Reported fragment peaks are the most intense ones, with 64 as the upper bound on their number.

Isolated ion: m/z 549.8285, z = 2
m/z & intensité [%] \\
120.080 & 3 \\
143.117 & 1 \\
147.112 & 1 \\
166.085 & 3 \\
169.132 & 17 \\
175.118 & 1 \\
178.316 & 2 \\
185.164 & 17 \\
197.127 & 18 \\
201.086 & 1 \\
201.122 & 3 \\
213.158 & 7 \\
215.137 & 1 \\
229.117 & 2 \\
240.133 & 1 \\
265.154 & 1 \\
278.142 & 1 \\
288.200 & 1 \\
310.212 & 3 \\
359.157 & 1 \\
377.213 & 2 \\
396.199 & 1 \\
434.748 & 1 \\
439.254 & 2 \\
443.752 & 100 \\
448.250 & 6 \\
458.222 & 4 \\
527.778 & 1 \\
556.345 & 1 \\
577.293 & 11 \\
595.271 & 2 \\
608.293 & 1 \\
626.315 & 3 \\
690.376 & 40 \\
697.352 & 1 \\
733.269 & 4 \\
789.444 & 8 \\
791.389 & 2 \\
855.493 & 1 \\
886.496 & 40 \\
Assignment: LVPVLEATTR (firm)
Modified residues: none
Elemental formula: C49H87N13O15
Precursor error: -1.8 ppm
Matched intensity: 87%
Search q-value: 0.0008
Observed mass: 1097.642 Da
Marked peaks: y(8)(2+) = 443.752; y(6) = 690.376; y(8) = 886.496; internal-VP = 197.127; a(2) = 185.164; internal-VP-CO = 169.132; y(5) = 577.293; y(7) = 789.444; b(2) = 213.158; y(4) = 448.250; b(3) = 310.212; internal-PVLE = 439.254; y(3) = 377.213; y(1) = 175.118; y(8)-H2O(2+) = 434.748; internal-EA = 201.086

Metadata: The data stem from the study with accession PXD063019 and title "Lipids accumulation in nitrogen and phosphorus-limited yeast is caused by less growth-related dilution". Organisms in this study: Yarrowia lipolytica and Rhodotorula toruloides. Sample conditions: strain: IFO0880; material: cells; method: label-free data-dependent acquisition, Orbitrap Fusion Lumos. Proteins were proteolysed with trypsin. The peptide ions were fragmented by HCD.